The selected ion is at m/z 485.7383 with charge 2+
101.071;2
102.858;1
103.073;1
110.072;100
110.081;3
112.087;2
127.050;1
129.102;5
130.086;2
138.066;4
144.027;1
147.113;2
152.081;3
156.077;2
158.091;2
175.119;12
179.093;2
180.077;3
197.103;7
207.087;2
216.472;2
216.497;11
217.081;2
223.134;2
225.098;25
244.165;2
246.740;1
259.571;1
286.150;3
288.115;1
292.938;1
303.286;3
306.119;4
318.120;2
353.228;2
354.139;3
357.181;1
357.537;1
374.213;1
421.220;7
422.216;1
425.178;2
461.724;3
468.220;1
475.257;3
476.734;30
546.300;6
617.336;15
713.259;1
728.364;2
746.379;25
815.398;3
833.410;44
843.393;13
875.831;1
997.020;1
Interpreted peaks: 175.119 = y1 | 374.213 = y3 | 475.257 = y4 | 546.300 = y5 | 617.336 = y6 | 746.379 = y7 | 833.410 = y8 | 225.098 = b2 | 354.139 = b3 | 425.178 = b4 | 158.091 = y1-NH3 | 286.150 = y2-NH3 | 728.364 = y7-H2O | 815.398 = y8-H2O | 207.087 = b2-H2O | 197.103 = a2 | 476.734 = prec-H2O^2 | 217.081 = int(SE) | 101.071 = imm. Q | 110.072 = imm. H | 112.087 = imm. R-NH3
Best match: HSEAATAQR
Reliability: confident
Mods: none
Elemental formula: C38H63N15O15
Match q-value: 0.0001
From protein: Heterogeneous nuclear ribonucleoprotein D0 (HNRNPD, Q14103)
Organism: Homo sapiens
Measured neutral mass: 969.462 Da
Order not shown by the fragments: A7-Q8

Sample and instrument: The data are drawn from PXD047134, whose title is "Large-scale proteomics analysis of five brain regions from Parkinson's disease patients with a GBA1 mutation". Sample: Homo sapiens. The sample: material: brain tissue; clinical group: idiopathic Parkinson's disease. The digestion used trypsin. The peptide ions were fragmented by HCD; the mass spectrometer was Q Exactive HF.